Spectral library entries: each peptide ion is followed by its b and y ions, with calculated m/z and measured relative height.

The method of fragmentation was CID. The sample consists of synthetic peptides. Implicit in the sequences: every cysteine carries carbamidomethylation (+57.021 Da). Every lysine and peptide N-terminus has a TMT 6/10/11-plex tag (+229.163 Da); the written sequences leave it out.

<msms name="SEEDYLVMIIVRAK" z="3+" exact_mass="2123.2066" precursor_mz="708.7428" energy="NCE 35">
<m_z>317.202 376.276 408.287 446.245 447.313 464.829 530.349 575.287 579.883 603.414 636.425 690.314 702.482 717.957 775.471 815.566 839.992 853.378 874.976 904.513 928.651 966.462 1059.691 1065.530 1158.759 1196.571 1309.655</m_z>
<h>12 47 6 24 59 6 12 47 12 12 12 100 6 76 18 29 65 59 29 35 24 76 35 47 18 29 12</h>
<label>"b1" "y1" "y5^2+" "b2" "y2" "y6^2+" "y7^2+" "b3" "y8^2+" "y3" "y9^2+" "b4" "y4" "y10^2+" "y11^2+" "y5" "y12^2+" "b5" "b13^2+" "y13^2+" "y6" "b6" "y7" "b7" "y8" "b8" "b9"</label>
</msms>

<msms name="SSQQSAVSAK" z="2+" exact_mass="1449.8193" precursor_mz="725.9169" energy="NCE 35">
<m_z>317.202 352.729 376.276 396.245 404.234 447.313 460.274 524.303 532.293 534.345 567.819 633.413 660.351 704.450 747.383 791.482 818.421 917.489 919.541 1004.521 1047.600 1075.558 1134.632</m_z>
<h>16 3 58 4 16 36 5 5 22 100 5 49 53 72 34 58 57 74 28 25 14 18 26</h>
<label>"b1" "y5^2+" "y1" "y6^2+" "b2" "y2" "y7^2+" "y8^2+" "b3" "y3" "y9^2+" "y4" "b4" "y5" "b5" "y6" "b6" "b7" "y7" "b8" "y8" "b9" "y9"</label>
</msms>

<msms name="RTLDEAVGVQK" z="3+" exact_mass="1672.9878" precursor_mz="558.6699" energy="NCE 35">
<m_z>188.642 244.163 252.671 300.705 302.205 330.716 358.219 376.276 380.250 386.271 415.768 422.740 458.258 480.290 487.319 504.334 507.793 536.303 537.803 585.838 594.345 600.403 603.403 644.869 649.867 660.424 715.430 759.493 830.530 844.473 915.510 959.572 1014.578 1071.600 1170.668</m_z>
<h>4 14 9 2 3 3 100 35 4 2 2 28 31 14 29 71 70 89 27 32 3 4 15 2 33 55 5 44 6 2 11 16 8 5 2</h>
<label>"y1^2+" "b2^2+" "y2^2+" "b3^2+" "y3^2+" "y4^2+" "b4^2+" "y1" "y5^2+" "b1" "y6^2+" "b5^2+" "b6^2+" "y7^2+" "b2" "y2" "b7^2+" "b8^2+" "y8^2+" "b9^2+" "y9^2+" "b3" "y3" "y10^2+" "b10^2+" "y4" "b4" "y5" "y6" "b5" "b6" "y7" "b7" "b8" "b9"</label>
</msms>

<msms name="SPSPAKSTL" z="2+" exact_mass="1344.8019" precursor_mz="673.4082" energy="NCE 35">
<m_z>317.202 414.255 423.268 501.287 513.821 515.311 557.337 598.340 607.861 677.440 748.477 845.529 932.561 1029.614</m_z>
<h>46 1 13 15 34 7 18 5 37 6 3 33 7 100</h>
<label>"b1" "b2" "y6^2+" "b3" "b6^2+" "y8^2+" "b7^2+" "b4" "b8^2+" "y4" "y5" "y6" "y7" "y8"</label>
</msms>

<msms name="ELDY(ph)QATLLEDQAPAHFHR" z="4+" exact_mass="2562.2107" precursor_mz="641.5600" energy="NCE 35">
<m_z>230.127 298.656 312.178 359.213 382.701 418.220 440.886 459.246 472.297 478.581 482.249 512.264 535.943 539.763 578.629 587.324 596.305 604.284 659.639 660.826 667.342 697.981 717.368 735.676 764.395 767.892 797.040 803.410 830.353 867.440 958.412 1029.449 1130.497 1243.581</m_z>
<h>2 1 2 3 9 5 2 3 7 5 10 13 4 16 3 14 7 100 2 87 1 1 42 1 7 48 1 17 7 3 9 7 3 1</h>
<label>"y3^2+" "y4^2+" "y2" "b1" "y6^2+" "y7^2+" "y11^3+" "y3" "b2" "y12^3+" "y8^2+" "y13^3+" "y14^3+" "y9^2+" "y15^3+" "b3" "y4" "y10^2+" "y16^3+" "y11^2+" "y5" "y17^3+" "y12^2+" "y18^3+" "y6" "y13^2+" "b18^3+" "y14^2+" "b4" "y15^2+" "b5" "b6" "b7" "b8"</label>
</msms>

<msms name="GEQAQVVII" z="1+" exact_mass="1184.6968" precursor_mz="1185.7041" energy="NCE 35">
<m_z>416.234 544.293 615.330 743.389 842.457 941.525 1054.609</m_z>
<h>3 5 9 36 63 100 94</h>
<label>"b2" "b3" "b4" "b5" "b6" "b7" "b8"</label>
</msms>

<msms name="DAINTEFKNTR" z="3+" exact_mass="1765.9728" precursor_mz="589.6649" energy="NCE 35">
<m_z>175.119 276.167 345.197 374.237 390.210 416.234 447.772 512.293 529.318 562.817 619.838 643.361 676.380 689.393 711.899 744.409 746.414 747.467 796.938 873.452 894.536 1020.520 1023.578 1124.626 1238.669</m_z>
<h>26 7 28 7 6 22 83 9 30 31 15 19 24 24 100 7 33 26 48 28 6 46 39 2 2</h>
<label>"y1" "y2" "b1" "y4^2+" "y3" "b2" "y5^2+" "y6^2+" "b3" "y7^2+" "y8^2+" "b4" "y9^2+" "b8^2+" "y10^2+" "b5" "b9^2+" "y4" "b10^2+" "b6" "y5" "b7" "y6" "y7" "y8"</label>
</msms>